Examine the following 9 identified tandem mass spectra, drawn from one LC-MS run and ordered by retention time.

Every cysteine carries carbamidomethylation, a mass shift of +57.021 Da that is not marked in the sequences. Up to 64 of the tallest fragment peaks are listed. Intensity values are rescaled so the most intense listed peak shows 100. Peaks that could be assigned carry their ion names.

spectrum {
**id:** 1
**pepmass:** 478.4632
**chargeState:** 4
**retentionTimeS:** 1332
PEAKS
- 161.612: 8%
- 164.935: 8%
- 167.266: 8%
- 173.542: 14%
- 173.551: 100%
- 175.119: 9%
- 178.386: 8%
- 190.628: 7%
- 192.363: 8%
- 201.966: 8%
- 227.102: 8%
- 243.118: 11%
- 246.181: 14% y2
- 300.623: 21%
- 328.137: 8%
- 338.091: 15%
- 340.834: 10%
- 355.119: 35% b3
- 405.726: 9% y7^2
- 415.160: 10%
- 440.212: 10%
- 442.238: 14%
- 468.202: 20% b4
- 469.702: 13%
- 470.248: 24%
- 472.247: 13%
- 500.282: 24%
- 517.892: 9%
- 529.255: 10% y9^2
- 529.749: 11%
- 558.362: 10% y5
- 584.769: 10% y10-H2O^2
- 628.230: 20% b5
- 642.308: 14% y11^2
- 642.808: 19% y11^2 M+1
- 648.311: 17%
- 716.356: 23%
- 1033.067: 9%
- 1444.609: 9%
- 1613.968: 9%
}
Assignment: CGHLCPESCHDQALVK
Estimated probability: 90%
Organism: Mus musculus

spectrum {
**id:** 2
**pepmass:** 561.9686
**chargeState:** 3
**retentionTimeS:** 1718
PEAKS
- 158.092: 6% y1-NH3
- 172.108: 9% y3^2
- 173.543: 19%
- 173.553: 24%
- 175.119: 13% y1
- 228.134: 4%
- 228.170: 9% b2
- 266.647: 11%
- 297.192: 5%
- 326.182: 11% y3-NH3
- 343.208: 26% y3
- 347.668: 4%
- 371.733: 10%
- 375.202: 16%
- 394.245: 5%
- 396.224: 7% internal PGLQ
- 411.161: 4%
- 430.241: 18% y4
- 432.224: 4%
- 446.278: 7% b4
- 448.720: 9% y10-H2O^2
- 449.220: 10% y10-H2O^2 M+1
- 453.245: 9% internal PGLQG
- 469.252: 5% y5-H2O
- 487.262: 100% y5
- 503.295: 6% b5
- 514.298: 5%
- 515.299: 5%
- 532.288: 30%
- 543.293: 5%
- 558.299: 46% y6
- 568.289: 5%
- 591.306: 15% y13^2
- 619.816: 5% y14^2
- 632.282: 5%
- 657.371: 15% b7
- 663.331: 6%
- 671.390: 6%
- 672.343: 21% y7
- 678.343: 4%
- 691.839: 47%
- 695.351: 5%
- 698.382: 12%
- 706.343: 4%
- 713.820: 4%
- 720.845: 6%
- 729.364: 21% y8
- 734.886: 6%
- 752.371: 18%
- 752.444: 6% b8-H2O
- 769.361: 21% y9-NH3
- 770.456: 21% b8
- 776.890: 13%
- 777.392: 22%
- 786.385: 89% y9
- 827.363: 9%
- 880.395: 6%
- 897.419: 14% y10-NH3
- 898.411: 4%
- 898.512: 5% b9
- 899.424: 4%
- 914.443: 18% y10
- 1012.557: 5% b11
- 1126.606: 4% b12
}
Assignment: VKAFGPGLQGGNAGSPAR
Estimated probability: 99%
Organism: Mus musculus

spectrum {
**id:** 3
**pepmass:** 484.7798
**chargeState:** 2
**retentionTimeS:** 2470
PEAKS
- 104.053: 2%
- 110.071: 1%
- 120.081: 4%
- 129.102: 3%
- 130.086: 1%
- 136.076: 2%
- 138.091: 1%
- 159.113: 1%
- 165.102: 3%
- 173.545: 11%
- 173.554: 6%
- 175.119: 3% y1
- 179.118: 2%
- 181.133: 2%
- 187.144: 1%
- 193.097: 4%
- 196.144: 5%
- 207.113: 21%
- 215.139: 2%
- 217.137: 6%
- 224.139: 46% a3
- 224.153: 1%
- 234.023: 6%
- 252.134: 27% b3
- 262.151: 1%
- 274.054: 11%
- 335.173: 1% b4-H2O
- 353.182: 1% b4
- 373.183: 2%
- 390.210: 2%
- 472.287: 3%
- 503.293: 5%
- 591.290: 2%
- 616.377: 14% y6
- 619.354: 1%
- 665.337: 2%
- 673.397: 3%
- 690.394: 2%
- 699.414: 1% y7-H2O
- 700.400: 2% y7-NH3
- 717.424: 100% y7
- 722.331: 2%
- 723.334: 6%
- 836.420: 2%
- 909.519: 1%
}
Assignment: GPPTSVAALR
Estimated probability: 90%
Organism: Mus musculus

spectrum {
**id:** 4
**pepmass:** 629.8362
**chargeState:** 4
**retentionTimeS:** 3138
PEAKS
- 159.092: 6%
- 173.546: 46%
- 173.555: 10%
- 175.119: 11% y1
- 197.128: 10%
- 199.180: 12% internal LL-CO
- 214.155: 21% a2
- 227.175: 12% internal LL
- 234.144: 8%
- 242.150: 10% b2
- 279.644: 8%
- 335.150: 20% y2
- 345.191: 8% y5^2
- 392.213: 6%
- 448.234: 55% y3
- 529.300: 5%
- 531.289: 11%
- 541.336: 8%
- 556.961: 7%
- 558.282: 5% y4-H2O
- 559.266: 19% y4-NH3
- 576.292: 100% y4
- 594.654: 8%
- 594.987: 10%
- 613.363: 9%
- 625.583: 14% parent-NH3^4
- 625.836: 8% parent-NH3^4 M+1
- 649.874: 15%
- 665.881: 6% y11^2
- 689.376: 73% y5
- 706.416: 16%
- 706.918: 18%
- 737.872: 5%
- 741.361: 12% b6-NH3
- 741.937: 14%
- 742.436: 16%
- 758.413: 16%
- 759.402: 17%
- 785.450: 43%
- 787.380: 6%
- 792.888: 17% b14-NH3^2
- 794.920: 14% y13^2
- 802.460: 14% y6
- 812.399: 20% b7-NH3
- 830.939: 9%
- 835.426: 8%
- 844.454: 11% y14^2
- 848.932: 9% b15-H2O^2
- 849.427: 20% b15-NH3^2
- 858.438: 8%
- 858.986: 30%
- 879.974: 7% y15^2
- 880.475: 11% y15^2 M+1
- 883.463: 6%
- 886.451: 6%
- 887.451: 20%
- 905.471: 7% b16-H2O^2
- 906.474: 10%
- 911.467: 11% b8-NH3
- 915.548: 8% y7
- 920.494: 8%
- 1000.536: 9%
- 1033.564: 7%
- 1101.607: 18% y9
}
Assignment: QICDKLAVEETKGELLLQLCR
Estimated probability: 99%
Organism: Mus musculus

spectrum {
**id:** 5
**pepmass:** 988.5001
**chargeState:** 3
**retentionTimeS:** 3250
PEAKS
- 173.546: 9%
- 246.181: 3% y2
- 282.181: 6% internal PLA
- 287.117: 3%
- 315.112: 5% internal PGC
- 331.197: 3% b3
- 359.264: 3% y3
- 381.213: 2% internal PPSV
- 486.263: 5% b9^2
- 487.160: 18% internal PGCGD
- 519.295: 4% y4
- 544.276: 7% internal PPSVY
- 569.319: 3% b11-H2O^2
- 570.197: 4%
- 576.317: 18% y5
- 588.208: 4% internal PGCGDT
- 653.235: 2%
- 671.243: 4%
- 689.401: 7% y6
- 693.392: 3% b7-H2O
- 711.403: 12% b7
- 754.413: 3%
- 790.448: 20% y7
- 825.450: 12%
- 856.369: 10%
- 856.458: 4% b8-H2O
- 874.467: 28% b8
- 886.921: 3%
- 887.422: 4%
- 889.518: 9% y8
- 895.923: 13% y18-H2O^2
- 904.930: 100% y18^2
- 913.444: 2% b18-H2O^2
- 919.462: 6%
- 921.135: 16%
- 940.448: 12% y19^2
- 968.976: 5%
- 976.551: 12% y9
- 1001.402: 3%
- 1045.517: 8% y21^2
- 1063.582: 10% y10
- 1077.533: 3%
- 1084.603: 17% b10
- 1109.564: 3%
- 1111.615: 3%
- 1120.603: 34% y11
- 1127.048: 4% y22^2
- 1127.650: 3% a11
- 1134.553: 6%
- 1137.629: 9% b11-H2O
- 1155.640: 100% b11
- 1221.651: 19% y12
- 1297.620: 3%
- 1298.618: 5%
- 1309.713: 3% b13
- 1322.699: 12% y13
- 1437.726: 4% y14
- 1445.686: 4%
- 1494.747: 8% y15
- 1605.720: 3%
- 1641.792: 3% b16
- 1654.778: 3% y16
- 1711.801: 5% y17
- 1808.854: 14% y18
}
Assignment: KTTPPSVYPLAPGCGDTTGSSVTLGCLVK
Estimated probability: 99%

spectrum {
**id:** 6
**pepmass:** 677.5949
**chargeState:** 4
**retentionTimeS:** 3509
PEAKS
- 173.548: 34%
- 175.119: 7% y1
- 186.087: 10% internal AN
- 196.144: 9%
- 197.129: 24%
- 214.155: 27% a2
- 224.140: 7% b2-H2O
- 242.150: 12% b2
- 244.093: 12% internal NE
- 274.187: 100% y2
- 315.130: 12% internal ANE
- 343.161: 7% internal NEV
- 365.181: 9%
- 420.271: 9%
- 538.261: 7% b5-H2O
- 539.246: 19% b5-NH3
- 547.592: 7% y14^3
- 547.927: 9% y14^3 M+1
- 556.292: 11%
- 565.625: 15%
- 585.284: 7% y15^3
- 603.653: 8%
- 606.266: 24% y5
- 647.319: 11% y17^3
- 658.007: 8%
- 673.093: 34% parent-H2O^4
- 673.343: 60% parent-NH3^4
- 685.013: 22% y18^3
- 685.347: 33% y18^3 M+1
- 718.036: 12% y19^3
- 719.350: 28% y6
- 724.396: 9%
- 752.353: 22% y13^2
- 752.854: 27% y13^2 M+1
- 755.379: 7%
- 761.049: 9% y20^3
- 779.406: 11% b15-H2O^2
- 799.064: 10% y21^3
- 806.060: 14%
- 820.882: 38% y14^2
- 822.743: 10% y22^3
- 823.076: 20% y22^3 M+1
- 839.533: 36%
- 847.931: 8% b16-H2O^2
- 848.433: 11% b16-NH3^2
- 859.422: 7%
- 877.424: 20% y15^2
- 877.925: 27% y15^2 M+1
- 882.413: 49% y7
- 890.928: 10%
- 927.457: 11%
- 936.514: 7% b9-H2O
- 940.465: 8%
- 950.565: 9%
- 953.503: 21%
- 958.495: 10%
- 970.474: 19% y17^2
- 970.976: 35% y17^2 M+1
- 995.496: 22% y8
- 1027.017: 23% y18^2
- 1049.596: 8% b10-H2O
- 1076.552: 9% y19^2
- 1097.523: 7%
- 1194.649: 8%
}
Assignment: QLANEVLSVLHGEQGHLYICGDVR
Estimated probability: 99%
Organism: Mus musculus

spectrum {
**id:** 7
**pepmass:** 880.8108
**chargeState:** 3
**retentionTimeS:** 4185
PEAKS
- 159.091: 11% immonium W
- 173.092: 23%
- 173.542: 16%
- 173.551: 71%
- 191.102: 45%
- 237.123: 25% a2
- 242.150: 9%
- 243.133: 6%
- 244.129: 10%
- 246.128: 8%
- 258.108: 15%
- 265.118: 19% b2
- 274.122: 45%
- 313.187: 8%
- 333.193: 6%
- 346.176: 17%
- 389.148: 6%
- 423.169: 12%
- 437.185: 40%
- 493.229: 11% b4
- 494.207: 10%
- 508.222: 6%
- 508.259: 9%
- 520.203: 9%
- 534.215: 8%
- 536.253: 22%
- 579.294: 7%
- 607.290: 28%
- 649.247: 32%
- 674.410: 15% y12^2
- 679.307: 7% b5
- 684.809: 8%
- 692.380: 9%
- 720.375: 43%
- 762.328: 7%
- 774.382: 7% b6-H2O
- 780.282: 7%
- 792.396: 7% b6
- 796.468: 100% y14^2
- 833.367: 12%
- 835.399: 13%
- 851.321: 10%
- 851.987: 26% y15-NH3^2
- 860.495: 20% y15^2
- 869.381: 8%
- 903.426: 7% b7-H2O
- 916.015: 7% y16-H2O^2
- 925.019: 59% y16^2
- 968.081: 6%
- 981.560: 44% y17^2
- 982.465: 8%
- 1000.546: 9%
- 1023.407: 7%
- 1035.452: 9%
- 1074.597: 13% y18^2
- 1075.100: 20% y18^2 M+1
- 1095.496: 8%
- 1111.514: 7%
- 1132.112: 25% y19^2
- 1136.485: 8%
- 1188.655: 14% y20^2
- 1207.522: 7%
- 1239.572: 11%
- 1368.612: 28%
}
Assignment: TYLDWLEQPFPEAVPSLRPLLR
Estimated probability: 90%
Organism: Mus musculus

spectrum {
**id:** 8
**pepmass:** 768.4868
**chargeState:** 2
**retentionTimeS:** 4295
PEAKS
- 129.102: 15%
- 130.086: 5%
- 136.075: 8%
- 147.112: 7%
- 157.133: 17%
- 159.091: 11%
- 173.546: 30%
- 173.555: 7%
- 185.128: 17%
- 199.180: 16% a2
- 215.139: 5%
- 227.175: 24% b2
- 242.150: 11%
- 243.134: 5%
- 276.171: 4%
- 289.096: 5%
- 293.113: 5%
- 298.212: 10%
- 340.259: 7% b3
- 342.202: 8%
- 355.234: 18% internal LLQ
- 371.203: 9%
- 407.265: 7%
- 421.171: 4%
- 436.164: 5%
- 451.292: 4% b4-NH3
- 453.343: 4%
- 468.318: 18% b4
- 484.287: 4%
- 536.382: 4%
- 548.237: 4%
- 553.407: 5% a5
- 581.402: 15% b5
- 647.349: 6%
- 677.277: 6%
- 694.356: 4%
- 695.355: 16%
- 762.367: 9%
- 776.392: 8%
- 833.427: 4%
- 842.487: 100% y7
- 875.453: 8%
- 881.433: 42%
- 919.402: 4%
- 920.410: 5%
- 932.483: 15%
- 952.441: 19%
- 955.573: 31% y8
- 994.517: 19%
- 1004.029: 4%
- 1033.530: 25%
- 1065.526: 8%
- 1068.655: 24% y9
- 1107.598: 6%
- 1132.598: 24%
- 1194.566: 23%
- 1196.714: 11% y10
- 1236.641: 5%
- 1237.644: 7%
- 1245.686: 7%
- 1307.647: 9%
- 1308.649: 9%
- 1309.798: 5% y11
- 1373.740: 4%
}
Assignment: ILLQLLPVFNPLR
Estimated probability: 90%
Organism: Mus musculus
Further peaks fit a co-eluting peptide: ALILDLYEQIVTGVEYIHSK (3+), giving y1 147.112, b2 185.128, b3 298.212, y3 371.203, y4 484.287, y5 647.349, y6 776.392, y8 932.483, y9 1033.530, y10 1132.598, y11 1245.686, y12 1373.740

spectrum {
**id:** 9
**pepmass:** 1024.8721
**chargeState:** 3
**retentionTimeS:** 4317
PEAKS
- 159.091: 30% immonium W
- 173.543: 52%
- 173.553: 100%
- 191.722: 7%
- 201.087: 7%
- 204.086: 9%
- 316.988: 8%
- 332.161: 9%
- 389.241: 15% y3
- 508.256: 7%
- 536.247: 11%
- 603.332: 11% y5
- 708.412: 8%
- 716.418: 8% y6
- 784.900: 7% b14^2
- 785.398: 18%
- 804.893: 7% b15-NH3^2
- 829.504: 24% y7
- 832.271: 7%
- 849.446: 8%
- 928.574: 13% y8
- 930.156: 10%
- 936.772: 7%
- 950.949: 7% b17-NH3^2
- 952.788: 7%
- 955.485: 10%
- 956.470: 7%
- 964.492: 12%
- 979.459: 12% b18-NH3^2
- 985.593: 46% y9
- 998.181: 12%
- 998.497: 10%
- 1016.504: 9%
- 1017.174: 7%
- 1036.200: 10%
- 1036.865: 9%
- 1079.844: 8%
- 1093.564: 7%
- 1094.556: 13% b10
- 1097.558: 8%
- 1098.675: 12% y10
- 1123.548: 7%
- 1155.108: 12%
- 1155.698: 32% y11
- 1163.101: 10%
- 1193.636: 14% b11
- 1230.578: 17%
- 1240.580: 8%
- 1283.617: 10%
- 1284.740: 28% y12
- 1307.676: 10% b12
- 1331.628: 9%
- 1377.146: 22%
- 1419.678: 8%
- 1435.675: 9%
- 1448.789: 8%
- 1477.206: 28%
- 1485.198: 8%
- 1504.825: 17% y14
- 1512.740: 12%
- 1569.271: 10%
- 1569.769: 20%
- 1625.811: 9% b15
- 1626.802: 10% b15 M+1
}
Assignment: VSLTSHPVSWVNNFGYEGLGVLLDVLEK
Estimated probability: 99%
Organism: Mus musculus

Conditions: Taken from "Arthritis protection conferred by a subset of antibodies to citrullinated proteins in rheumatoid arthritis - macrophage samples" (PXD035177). The biological material was derived from Mus musculus. Sample details: material: macrophage protein extract; treatment: LPS stimulation overnight; dose: 500 ng/ml LPS; extract: immunoprecipitation with biotinylated monoclonal antibody. Digestion protease: trypsin. Spectra were acquired by HCD fragmentation; the instrument was Orbitrap Fusion Lumos.